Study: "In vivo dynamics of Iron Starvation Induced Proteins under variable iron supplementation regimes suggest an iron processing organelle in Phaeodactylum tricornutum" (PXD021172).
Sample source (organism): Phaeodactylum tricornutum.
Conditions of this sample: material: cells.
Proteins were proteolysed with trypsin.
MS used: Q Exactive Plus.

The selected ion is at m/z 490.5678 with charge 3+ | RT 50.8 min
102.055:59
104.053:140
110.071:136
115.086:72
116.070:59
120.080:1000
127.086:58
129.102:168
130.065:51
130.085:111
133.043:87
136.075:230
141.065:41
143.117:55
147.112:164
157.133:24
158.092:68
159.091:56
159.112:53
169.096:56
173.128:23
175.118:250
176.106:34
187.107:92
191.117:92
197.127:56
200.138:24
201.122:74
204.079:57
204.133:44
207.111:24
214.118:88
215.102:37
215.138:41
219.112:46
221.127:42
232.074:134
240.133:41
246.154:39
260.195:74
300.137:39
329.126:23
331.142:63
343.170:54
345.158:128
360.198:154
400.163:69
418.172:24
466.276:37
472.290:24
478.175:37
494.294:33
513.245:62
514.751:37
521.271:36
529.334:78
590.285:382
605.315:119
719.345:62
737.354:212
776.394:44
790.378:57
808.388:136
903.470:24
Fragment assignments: 175.118 is y1 +R, 246.154 is y2 +A, 360.198 is y3 +N, 590.285 is y5 +TE, 737.354 is y6 +F, 808.388 is y7 +A, 478.175 is b4, 158.092 is y1-NH3, 343.170 is y3-NH3, 719.345 is y6-H2O, 790.378 is y7-H2O, 903.470 is y8-H2O, 300.137 is b3-H2O, 159.112 is internal SV-CO, 169.096 is internal SV-H2O, 187.107 is internal SV, 191.117 is internal AF-CO, 204.079 is internal C[+57.0215]A-CO, 219.112 is internal AF, 232.074 is internal C[+57.0215]A, 331.142 is internal VC[+57.0215]A, 345.158 is internal C[+57.0215]AL, 418.172 is internal SVC[+57.0215]A, 102.055 is immonium E, 104.053 is immonium M, 120.080 is immonium F, 133.043 is immonium C(cam)
Leading candidate: MSVC[+57.0215]ALAFTENAR
Match confidence: near certain, 99%
Modified residues: carbamidomethylation on C4
Theoretical neutral mass: 1468.6803 Da
Share of listed intensity explained: 60%
Bonds covered: 7 of 12
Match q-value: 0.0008
Observed mass: 1468.682 Da
Order taken from the database: M1-C4, A5-L6, T9-E10